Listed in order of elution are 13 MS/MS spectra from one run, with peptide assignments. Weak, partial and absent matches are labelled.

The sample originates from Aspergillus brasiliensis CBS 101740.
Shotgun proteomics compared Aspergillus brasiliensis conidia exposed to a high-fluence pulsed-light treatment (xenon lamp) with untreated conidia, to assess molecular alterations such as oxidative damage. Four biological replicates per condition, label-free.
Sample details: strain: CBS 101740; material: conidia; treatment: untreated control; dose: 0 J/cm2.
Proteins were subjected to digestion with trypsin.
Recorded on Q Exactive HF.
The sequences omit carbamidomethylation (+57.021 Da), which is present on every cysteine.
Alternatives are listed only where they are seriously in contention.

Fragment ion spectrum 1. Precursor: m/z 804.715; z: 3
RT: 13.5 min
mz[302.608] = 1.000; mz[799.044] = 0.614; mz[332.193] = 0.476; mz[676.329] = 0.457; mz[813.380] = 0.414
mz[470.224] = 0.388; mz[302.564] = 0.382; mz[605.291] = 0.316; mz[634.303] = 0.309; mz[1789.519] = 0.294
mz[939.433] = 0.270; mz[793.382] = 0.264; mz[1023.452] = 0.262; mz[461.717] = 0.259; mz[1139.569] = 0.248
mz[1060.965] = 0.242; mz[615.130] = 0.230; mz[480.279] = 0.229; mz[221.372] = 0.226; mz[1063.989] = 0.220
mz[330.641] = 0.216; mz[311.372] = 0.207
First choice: QHRPDTFGLSSTNGTHATGDGQK [probable, 90%]
Formula: C99H154N34O37
Monoisotopic mass: 2411.1214 Da
Organism: Aspergillus brasiliensis
Observed mass: 2411.123 Da
Peak annotations:
y3 332.19
b8-NH3^2 461.72
b8^2 470.22
y6 605.29
b5 634.30
y7 676.33
precursor-NH3^3 799.04
y8 813.38
b8 939.43
b21-NH3^2 1060.97
b10 1139.57

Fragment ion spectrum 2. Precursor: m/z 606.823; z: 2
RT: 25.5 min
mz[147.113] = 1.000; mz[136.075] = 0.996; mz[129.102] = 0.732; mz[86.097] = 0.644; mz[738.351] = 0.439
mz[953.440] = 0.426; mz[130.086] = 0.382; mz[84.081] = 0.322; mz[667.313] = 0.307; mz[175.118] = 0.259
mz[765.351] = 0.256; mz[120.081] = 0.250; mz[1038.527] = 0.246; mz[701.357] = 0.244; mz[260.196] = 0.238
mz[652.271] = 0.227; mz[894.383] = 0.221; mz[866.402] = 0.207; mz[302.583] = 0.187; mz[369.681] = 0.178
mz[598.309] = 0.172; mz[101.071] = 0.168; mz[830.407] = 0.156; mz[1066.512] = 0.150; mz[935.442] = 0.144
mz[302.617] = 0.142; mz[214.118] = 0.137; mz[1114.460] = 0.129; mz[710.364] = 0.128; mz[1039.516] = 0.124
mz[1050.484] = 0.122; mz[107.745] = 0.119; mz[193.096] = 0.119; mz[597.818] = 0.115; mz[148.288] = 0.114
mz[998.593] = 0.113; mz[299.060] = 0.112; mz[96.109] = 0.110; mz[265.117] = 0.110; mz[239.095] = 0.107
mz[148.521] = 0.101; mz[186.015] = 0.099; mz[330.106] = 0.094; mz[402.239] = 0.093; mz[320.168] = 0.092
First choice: RYEAFAQSLK [secure, 99%]
Formula: C55H85N15O16
Monoisotopic mass: 1211.6299 Da
Organism: Aspergillus brasiliensis
Observed mass: 1211.631 Da
Peak annotations:
K-NH3 immonium 84.08
L/I immonium 86.10
Q immonium 101.07
F immonium 120.08
y1-H2O 129.10
y1-NH3 130.09
Y immonium 136.08
y1 147.11
y2 260.20
b2 320.17
b6^2 369.68
precursor-H2O^2 597.82
precursor-NH3^2 598.31
b5 667.31
b6 738.35
b7 866.40
b8-H2O 935.44
b8 953.44
y9-H2O 1038.53
y9-NH3 1039.52
b9 1066.51

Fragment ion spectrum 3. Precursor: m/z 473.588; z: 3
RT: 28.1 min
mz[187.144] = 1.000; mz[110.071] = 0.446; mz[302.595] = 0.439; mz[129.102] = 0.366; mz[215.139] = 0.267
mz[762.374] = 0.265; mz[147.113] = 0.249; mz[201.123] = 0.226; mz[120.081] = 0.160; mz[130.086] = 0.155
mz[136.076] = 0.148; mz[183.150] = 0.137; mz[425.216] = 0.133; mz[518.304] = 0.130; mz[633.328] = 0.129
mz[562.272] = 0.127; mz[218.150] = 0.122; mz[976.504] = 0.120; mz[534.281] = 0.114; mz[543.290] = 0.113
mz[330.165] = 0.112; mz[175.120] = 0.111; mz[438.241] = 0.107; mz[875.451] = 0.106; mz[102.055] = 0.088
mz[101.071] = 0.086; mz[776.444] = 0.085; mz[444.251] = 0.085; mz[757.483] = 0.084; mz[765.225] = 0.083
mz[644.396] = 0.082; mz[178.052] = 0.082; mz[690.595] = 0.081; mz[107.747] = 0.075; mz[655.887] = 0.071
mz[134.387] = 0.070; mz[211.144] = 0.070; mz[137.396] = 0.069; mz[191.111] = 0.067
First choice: TIEVTLEDGSKAR [secure, 99%]
Formula: C59H103N17O23
Monoisotopic mass: 1417.7413 Da
Organism: Aspergillus brasiliensis
Observed mass: 1417.742 Da
Peak annotations:
E immonium 102.06
y1 175.12
a2 187.14
b2 215.14
int(EVT) 330.17
y4-NH3 444.25
y5 518.30
y6 633.33
y7 762.37
y8 875.45
y9 976.50

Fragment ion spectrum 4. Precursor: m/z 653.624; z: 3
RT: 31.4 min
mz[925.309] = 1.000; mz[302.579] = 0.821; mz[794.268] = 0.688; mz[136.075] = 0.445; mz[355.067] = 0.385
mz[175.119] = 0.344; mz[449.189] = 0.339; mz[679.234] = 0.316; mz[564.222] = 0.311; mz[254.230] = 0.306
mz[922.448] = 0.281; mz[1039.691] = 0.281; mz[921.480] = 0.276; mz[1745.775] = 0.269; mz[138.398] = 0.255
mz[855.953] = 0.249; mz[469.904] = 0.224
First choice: KTLTEQGYIMDDDCNR [probable, 90%]
Formula: C79H127N23O31S2
Monoisotopic mass: 1957.8510 Da
Organism: Aspergillus brasiliensis
Observed mass: 1957.850 Da
Peak annotations:
Y immonium 136.08
y1 175.12
y3 449.19
y4 564.22
y5 679.23
y6 794.27
b8 921.48
y7 925.31

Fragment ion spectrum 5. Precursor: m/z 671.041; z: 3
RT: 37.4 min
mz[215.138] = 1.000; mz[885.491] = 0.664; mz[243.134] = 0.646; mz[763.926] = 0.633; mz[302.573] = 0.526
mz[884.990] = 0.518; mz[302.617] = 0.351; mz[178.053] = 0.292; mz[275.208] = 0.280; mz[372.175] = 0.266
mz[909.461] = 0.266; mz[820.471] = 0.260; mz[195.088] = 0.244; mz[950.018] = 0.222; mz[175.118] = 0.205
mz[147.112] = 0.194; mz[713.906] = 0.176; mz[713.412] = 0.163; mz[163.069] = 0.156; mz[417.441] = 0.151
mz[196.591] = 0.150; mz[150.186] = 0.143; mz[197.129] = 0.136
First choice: LEELTEAEPDRVQIIKK [probable, 90%]
Formula: C88H151N23O30
Monoisotopic mass: 2010.0997 Da
Organism: Aspergillus brasiliensis
Observed mass: 2010.101 Da
Peak annotations:
y1 147.11
a2 215.14
b2 243.13
y2 275.21
b3 372.18
y12^2 713.41
y13^2 763.93
y14^2 820.47
y15^2 884.99
y15^2 iso1 885.49

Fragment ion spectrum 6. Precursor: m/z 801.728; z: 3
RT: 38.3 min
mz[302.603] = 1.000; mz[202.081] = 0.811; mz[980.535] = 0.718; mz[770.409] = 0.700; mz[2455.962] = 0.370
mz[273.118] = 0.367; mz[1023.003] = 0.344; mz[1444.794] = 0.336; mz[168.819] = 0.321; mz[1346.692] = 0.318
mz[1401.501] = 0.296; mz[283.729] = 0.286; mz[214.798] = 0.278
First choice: SNASPDVQCVYTTPIPEKGSPR [probable, 90%]
Formula: C102H163N29O36S
Monoisotopic mass: 2402.1536 Da
Organism: Aspergillus brasiliensis
Observed mass: 2402.162 Da
Peak annotations:
b2 202.08
b3 273.12
y7 770.41
y9 980.54
b19^2 1023.00
y13 1444.79

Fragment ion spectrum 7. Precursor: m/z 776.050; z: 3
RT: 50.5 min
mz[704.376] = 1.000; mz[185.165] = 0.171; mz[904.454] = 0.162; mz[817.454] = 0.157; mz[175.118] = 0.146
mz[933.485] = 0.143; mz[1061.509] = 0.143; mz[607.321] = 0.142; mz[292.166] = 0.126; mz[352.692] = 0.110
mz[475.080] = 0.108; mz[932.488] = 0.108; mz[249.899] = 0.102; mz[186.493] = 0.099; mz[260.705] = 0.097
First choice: YKPSASAAAGPTYEDIPLTSMR [probable, 90%]
Formula: C102H160N26O34S
Monoisotopic mass: 2325.1311 Da
Organism: Aspergillus brasiliensis
Observed mass: 2325.128 Da
Peak annotations:
y1 175.12
b2 292.17
y6^2 352.69
y5 607.32
y6 704.38
y7 817.45
b10 904.45
y8 932.49

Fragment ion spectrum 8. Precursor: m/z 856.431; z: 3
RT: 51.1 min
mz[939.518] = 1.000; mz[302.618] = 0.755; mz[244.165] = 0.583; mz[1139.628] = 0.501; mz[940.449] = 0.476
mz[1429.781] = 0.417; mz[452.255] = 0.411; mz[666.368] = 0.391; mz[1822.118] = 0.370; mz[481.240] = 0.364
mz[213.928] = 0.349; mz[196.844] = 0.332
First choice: QVHAFDIENTSGESISSITVHAPK [uncertain, 60%] / something else [uncertain, 40%]
Observed mass: 2566.271 Da
Peak annotations:
y2 244.17
y4 452.26
y9 939.52
b8 940.45
y11 1139.63

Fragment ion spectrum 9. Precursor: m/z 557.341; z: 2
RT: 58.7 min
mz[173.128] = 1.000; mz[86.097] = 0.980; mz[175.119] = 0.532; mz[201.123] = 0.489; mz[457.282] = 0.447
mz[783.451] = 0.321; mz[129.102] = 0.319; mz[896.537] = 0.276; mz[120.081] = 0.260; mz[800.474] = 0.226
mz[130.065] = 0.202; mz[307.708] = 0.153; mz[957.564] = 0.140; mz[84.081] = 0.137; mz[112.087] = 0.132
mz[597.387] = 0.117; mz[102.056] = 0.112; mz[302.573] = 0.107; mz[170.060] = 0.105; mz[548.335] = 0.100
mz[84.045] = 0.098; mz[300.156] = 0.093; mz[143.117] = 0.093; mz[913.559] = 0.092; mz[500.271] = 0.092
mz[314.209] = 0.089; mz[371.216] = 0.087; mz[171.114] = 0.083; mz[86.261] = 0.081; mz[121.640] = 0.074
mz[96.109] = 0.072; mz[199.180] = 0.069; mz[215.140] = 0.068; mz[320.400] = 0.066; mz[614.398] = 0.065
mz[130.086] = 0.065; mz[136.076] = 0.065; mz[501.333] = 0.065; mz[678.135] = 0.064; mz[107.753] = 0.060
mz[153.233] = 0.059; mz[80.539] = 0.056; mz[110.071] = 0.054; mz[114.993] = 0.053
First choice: SIIGELLGRR [secure, 99%]
Formula: C48H88N16O14
Monoisotopic mass: 1112.6666 Da
Observed mass: 1112.667 Da
Peak annotations:
E-H2O immonium 84.05
L/I immonium 86.10
E immonium 102.06
R-NH3 immonium 112.09
int(IG-CO) 143.12
int(IG) 171.11
a2 173.13
y1 175.12
b2 201.12
int(IGE) 300.16
y5^2 307.71
b3 314.21
y3-NH3 371.22
y8^2 457.28
b5 500.27
precursor-H2O^2 548.34
y5-NH3 597.39
b8 783.45
y7 800.47
y8-NH3 896.54
y8 913.56

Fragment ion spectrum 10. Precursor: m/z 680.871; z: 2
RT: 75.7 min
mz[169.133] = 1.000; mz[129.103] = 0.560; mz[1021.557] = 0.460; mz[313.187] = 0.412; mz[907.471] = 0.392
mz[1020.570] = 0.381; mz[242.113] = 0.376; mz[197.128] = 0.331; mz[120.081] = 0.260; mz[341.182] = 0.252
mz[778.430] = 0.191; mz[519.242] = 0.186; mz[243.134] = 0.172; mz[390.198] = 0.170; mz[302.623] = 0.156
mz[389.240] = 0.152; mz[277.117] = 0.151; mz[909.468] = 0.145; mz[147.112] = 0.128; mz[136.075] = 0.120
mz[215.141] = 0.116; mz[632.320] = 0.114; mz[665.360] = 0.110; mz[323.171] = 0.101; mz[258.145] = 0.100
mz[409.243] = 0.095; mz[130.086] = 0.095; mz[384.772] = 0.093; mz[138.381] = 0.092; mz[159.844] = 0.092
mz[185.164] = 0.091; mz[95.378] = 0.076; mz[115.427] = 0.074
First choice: SGPVIELFEIEK [secure, 99%]
Formula: C63H101N13O20
Monoisotopic mass: 1359.7286 Da
Organism: Aspergillus brasiliensis
Observed mass: 1359.727 Da
Peak annotations:
F immonium 120.08
y1-H2O 129.10
y1-NH3 130.09
y1 147.11
b3 242.11
y2-H2O 258.15
a4 313.19
b4-H2O 323.17
b4 341.18
y3 389.24
int(ELF) 390.20
int(ELFE) 519.24
y5 665.36
y6 778.43
y7 907.47
y8 1020.57

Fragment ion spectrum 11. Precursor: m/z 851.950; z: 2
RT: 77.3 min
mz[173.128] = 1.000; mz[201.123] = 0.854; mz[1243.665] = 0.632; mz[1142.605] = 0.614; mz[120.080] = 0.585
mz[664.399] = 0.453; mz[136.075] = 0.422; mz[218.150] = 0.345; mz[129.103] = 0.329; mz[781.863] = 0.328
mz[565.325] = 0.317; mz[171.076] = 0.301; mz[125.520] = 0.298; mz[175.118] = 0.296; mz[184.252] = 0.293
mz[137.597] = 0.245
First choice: SLTSATSDYIVYALAK [probable, 90%]
Formula: C77H123N17O26
Monoisotopic mass: 1701.8825 Da
Organism: Aspergillus brasiliensis
Observed mass: 1701.885 Da
Peak annotations:
y1-H2O 129.10
Y immonium 136.08
a2 173.13
b2 201.12
y2 218.15
y5 565.33
y6 664.40
y10 1142.61
y11 1243.67

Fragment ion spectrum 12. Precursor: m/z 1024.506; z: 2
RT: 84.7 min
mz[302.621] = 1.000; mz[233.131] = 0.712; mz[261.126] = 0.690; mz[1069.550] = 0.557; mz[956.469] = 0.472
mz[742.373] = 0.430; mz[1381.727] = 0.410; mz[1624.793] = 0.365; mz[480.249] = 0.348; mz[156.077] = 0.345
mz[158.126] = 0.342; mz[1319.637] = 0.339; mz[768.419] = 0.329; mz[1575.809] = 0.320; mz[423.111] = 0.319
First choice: M(ox)LYDQAQLLDVYVDAFK [probable, 90%]
Formula: C94H142N20O29S
Monoisotopic mass: 2046.9972 Da
Organism: Aspergillus brasiliensis
Observed mass: 2046.997 Da
Peak annotations:
a2 233.13
b2 261.13
y4 480.25
y6 742.37
y8 956.47
y9 1069.55
y12 1381.73

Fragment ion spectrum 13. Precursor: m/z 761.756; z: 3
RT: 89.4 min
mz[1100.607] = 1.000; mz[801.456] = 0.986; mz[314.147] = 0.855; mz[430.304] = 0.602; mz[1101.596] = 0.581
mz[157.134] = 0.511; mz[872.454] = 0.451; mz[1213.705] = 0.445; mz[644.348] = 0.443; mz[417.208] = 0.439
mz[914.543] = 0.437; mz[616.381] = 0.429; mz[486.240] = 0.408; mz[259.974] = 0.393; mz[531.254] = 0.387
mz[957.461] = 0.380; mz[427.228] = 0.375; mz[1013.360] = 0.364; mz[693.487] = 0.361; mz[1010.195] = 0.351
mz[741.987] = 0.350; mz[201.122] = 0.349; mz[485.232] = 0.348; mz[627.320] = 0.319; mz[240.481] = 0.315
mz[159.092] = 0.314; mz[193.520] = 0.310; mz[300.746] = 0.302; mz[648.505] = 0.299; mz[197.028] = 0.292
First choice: ALNGAPGYVNLLDALNAWALVK [probable, 90%]
Formula: C106H167N27O29
Monoisotopic mass: 2282.2423 Da
Organism: Aspergillus brasiliensis
Observed mass: 2282.246 Da
Peak annotations:
a2 157.13
W immonium 159.09
b5 427.23
y4 430.30
int(PGYVN) 531.25
y5 616.38
y7 801.46
y8 914.54
b10 957.46
y10 1100.61
y11 1213.71